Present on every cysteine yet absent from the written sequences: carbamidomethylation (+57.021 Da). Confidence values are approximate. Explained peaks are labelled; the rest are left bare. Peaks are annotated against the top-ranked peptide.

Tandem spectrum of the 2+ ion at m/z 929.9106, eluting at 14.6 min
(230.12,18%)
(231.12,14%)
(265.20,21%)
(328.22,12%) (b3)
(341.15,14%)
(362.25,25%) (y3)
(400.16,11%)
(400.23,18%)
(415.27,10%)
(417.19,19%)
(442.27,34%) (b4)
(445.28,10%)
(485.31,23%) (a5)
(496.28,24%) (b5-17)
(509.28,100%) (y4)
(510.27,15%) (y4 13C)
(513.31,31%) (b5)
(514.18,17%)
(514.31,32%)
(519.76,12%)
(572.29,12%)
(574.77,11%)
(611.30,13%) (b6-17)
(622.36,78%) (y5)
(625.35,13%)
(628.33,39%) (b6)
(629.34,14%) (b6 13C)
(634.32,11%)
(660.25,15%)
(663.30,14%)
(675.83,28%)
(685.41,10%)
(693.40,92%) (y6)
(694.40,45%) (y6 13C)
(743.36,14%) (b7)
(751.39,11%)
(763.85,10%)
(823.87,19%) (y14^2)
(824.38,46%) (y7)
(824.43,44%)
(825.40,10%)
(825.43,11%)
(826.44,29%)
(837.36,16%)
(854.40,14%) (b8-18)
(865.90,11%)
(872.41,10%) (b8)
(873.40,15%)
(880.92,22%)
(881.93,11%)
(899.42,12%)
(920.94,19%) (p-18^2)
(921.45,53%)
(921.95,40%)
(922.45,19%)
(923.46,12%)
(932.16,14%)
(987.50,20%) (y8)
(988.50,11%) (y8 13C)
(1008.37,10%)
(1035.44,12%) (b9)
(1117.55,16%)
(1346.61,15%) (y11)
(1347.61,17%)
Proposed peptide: VIDNADDEYMALM(+15.99)SQK
Confidence: confident
Error: -3.1 ppm | Matched intensity: 51% | Bond coverage: 12 of 15 | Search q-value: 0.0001 | Protein match: Calcium channel YVC1 (YVC1, Q12324) | Location: 465-480 | Organism: Saccharomyces cerevisiae | Precursor neutral mass: 1857.807 Da

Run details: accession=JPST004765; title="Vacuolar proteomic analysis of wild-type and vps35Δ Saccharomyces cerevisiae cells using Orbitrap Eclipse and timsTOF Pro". The sample originates from Saccharomyces cerevisiae. Peptides were produced with trypsin as the protease. Low-resolution MS/MS; allow 0.5 m/z on fragment masses.